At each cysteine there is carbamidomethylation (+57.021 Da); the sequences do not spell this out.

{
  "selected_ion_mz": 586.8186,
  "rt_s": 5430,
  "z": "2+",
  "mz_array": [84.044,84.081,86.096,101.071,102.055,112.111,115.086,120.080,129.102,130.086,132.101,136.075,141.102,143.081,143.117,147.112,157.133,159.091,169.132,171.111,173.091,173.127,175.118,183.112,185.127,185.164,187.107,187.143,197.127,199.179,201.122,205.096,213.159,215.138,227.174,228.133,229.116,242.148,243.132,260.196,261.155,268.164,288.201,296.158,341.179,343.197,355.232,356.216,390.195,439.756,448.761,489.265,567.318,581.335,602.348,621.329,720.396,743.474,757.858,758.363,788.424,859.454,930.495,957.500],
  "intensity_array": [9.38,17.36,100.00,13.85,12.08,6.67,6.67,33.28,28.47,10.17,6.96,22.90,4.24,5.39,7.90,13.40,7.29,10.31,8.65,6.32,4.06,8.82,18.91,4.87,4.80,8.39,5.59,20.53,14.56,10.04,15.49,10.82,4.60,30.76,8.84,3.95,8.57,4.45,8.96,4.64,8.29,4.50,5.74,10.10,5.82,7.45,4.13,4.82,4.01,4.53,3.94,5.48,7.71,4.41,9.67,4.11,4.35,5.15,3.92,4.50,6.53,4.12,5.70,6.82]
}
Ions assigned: 84.044 (Imm-E-H2O); 84.081 (Imm-K-NH3); 86.096 (Imm-L/I); 102.055 (a1); 129.102 (y1-H2O); 130.086 (y1-NH3); 147.112 (y1); 159.091 (Imm-W); 215.138 (a2); 243.132 (b2); 261.155 (y2); 296.158 (b3-H2O); 390.195 (y3); 489.265 (y4); 602.348 (y5); 788.424 (y6); 859.454 (y7); 930.495 (y8)
Best candidate: ELAAWLVENK
ID confidence: 0.99
Also possible: none found
Backbone bonds with an ion: 8 of 9 | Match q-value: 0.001 | Measured neutral mass: 1171.623 Da | Order not shown by the fragments: E1-L2

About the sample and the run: The proteins underwent trypsin digestion. Spectra were recorded on Q Exactive Plus using HCD fragmentation.